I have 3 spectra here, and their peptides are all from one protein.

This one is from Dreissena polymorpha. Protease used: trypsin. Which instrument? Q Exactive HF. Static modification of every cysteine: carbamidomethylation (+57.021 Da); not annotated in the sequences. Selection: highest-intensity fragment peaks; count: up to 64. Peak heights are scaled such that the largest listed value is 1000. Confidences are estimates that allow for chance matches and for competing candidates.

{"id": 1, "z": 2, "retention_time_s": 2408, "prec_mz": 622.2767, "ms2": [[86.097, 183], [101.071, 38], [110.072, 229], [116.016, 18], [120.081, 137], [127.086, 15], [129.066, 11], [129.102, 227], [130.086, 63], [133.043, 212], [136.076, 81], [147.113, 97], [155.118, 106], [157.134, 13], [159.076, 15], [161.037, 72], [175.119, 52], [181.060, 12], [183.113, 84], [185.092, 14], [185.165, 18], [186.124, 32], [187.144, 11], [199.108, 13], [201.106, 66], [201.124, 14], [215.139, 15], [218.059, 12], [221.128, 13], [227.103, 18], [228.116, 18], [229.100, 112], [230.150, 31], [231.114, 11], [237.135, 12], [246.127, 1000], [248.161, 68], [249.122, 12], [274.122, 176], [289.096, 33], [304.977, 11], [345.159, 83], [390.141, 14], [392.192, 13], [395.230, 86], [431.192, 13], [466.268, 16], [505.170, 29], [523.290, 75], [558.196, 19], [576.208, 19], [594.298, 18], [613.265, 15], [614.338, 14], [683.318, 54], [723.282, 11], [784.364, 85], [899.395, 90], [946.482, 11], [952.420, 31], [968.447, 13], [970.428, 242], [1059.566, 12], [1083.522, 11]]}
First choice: CLADTCGAFTK
Match probability: 99%
Peak labels:
147.11	y1+
248.16	y2+
395.23	y3+
466.27	y4+
523.29	y5+
683.32	y6+
784.36	y7+
899.40	y8+
970.43	y9+
1083.52	y10+
274.12	b2+
345.16	b3+
129.10	y1-H2O+
130.09	y1-NH3+
230.15	y2-H2O+
952.42	y9-H2O+
133.04	a1+
246.13	a2+
613.27	precursor-H2O++
101.07	internal GA-CO
129.07	internal GA
218.06	internal CG
221.13	internal FT-CO
231.11	internal FT-H2O
249.12	internal FT
289.10	internal CGA
86.10	imm L/I
120.08	imm F

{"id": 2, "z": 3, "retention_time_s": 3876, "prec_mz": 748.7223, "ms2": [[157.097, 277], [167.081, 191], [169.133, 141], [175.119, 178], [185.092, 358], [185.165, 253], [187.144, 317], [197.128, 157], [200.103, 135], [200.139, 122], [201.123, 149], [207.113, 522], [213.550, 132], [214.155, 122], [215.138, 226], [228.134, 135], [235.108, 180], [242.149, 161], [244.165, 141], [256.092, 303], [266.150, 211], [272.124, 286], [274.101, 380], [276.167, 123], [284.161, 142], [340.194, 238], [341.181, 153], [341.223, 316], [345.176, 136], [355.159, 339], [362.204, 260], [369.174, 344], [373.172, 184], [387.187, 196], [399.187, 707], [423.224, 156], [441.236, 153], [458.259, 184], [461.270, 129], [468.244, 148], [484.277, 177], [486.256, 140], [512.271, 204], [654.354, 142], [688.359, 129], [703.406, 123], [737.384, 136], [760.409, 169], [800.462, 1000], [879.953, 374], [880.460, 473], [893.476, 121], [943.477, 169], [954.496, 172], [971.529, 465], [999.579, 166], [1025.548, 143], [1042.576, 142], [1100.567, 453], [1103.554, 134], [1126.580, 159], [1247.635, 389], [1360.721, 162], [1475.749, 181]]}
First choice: VGDTLPSVDLFEGNPGGKVNTK
Match probability: 99%
Peak labels:
362.20	y3+
461.27	y4+
703.41	y7+
800.46	y8+
971.53	y10+
1100.57	y11+
1247.64	y12+
1360.72	y13+
1475.75	y14+
879.95	y17++
157.10	b2+
272.12	b3+
373.17	b4+
486.26	b5+
345.18	y3-NH3+
954.50	y10-NH3+
355.16	b4-H2O+
468.24	b5-H2O+
1126.58	b11-H2O+
458.26	a5+
256.09	internal GDT-H2O
266.15	internal PSV-H2O
274.10	internal GDT
284.16	internal PSV
387.19	internal GDTL
399.19	internal PSVD
512.27	internal PSVDL
880.46	y17++ 13C

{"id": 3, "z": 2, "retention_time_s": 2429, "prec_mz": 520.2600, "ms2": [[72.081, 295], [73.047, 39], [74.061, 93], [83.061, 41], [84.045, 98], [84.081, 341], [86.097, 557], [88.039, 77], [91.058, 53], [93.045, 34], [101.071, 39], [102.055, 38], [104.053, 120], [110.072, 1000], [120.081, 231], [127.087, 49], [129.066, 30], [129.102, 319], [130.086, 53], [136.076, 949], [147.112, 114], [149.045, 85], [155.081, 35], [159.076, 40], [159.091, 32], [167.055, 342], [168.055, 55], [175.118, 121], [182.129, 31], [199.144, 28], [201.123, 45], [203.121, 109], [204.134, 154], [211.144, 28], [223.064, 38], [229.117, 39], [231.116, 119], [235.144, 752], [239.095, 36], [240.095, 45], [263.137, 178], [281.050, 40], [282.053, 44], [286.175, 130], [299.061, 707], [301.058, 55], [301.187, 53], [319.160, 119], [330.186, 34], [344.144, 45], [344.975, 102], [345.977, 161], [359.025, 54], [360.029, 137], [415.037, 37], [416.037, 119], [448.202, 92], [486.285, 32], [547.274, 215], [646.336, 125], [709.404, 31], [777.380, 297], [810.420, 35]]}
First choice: YVMVVEDGK
Match probability: 99%
Peak labels:
147.11	y1+
204.13	y2+
319.16	y3+
448.20	y4+
547.27	y5+
646.34	y6+
777.38	y7+
263.14	b2+
129.10	y1-H2O+
130.09	y1-NH3+
235.14	a2+
330.19	internal VMV
344.14	internal VED
72.08	imm V
84.05	imm E-H2O
84.08	imm K-NH3
88.04	imm D
102.06	imm E
104.05	imm M
136.08	imm Y

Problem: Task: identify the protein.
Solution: Peroxiredoxin-5 (DPMN_086553, A0A9D4KR41).

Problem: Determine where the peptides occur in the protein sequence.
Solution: VGDTLPSVDLFEGNPGGKVNTK (36-57), CLADTCGAFTK (127-137), YVMVVEDGK (157-165).

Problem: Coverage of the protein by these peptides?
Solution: Coverage by residue: 42 of 190 (22%).